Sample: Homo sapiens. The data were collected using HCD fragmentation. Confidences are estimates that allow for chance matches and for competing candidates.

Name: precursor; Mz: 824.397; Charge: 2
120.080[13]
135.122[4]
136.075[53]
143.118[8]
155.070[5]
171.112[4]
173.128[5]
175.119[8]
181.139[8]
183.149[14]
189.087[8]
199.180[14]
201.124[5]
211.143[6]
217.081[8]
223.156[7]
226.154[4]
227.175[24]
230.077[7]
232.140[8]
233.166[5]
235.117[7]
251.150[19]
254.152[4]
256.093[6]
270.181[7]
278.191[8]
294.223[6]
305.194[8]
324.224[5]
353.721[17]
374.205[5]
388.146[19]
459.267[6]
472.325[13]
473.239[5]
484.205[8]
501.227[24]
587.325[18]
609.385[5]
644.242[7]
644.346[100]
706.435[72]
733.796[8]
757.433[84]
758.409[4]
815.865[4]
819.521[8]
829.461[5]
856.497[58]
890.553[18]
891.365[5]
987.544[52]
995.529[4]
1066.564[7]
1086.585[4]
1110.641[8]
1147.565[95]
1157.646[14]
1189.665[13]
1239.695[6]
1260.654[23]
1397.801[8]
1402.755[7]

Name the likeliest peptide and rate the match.
DTGNLC[+57.0215]MVIGGANLGR
ID confidence: very strong

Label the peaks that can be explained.
143.118 internal IG-CO, 171.112 internal IG, 175.119 y1, 189.087 a2, 217.081 b2, 232.140 y2, 256.093 b3-H2O, 270.181 internal VIG, 388.146 b4, 459.267 y4, 484.205 b5-NH3, 501.227 b5, 587.325 y6, 644.346 y7, 757.433 y8, 856.497 y9, 891.365 b8, 987.544 y10, 1147.565 y11, 1260.654 y12

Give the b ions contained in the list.
b2, b4, b5 and b8.

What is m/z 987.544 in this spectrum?
The ion observed at m/z 987.544 is y10. It represents the last 10 residues (MVIGGANLGR), charge 1+.